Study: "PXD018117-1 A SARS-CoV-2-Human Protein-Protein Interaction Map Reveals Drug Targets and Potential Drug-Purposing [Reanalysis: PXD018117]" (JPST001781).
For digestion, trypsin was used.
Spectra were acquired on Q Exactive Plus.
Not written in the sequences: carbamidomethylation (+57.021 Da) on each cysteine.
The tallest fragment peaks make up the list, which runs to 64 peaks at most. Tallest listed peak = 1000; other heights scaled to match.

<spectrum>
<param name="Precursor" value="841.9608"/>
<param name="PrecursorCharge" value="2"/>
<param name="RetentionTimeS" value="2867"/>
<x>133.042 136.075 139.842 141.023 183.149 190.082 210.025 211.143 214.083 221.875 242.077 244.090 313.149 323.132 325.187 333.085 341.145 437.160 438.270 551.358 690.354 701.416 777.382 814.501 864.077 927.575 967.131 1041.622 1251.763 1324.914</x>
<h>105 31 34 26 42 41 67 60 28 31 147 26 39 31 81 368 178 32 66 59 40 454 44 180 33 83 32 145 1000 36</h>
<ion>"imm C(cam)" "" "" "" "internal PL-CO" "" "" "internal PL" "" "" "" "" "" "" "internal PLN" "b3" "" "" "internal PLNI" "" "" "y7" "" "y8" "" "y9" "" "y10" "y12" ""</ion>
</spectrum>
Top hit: DGCVPLNIIPLTTAAK (90%)
Modified residues: only the fixed ones | Precursor mass error: -0.1 ppm | Matched intensity: 73% | Bond coverage: 6 of 15 | Precursor neutral mass: 1681.907 Da